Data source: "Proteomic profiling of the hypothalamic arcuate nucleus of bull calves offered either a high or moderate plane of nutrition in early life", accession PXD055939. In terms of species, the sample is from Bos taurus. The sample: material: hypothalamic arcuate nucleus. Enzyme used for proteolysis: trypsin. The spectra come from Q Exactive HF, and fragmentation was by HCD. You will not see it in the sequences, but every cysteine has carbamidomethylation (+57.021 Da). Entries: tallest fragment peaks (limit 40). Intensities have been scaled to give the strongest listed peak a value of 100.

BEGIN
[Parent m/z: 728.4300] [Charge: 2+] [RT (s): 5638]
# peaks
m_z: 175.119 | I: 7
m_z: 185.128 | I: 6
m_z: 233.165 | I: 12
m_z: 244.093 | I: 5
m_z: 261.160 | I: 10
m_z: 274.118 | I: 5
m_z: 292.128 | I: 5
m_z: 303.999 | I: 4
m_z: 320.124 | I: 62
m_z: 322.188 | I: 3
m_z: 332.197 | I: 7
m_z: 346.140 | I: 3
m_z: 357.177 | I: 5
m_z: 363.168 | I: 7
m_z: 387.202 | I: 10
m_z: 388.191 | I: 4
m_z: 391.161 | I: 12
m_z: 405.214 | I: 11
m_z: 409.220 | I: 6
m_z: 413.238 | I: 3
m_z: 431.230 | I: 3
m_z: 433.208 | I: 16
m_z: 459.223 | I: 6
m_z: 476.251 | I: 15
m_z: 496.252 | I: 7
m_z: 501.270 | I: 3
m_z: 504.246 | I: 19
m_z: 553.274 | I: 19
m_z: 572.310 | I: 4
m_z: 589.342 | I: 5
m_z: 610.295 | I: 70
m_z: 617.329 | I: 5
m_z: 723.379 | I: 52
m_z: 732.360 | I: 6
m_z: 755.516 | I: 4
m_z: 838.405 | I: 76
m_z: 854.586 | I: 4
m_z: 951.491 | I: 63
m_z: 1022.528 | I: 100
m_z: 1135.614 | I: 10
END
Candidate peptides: {"GLSESQVQLLLLR": "good"}
Matched intensity: 2%
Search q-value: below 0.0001
Residues the ladder does not order: G1-Q6, Q8-L12
Explained peaks:
175.119,y1
755.516,y6
854.586,y7
Looks chimeric with: GDFIALDLGGSSFR [z=2] - b3 320.124, y2 322.188, y3 409.220, b4 433.208, y4 496.252, b5 504.246, y5 553.274, y6 610.295, b6 617.329, y7 723.379, b7 732.360, y8 838.405, y9 951.491, y10 1022.528, y11 1135.614